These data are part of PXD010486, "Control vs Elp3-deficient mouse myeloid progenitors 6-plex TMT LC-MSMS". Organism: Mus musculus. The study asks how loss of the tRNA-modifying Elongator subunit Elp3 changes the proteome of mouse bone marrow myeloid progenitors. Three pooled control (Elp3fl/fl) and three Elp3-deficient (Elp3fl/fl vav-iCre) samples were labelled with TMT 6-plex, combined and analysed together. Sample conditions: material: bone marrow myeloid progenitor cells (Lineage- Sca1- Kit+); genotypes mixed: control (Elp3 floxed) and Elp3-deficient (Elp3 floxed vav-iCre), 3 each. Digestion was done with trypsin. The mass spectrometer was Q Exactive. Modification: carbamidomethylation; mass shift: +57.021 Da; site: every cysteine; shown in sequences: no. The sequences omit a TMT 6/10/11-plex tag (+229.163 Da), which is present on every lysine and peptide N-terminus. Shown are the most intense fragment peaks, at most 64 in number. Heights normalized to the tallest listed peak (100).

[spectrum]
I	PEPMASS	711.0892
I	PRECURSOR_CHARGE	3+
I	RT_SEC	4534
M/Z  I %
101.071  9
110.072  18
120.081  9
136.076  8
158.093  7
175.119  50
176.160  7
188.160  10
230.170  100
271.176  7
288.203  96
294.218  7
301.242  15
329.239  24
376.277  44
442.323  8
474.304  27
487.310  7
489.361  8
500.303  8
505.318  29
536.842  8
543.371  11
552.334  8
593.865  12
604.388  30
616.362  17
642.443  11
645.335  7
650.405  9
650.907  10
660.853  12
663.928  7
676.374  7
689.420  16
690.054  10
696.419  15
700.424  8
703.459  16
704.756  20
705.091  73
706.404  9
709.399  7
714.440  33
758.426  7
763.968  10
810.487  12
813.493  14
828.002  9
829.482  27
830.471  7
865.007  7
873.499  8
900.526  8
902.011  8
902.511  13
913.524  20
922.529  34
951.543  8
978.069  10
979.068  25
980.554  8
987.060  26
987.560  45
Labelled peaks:
175.119	y1
288.203	y2
474.304	y4
873.499	y14++
902.011	y15++
329.239	b1
500.303	b3
714.440	b5
663.928	b9++
829.482	b12++
922.529	b14++
979.068	b15++
158.093	y1-NH3
271.176	y2-NH3
696.419	b5-H2O
913.524	b14-H2O++
301.242	a1
705.091	parent-H2O+++
487.310	KE internal
230.170	cleaved tag
902.511	y15++ iso1
Candidates:
1. VGNLTVVGKESDSVLR: 0.99
Modified residues: only the fixed ones
Theoretical neutral mass: 2130.2414 Da
Precursor error: +2.0 ppm
Matched intensity: 52%
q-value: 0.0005
Protein match: Aspartate aminotransferase, cytoplasmic (Got1, P05201)
Taxon: Mus musculus
Measured neutral mass: 2130.246 Da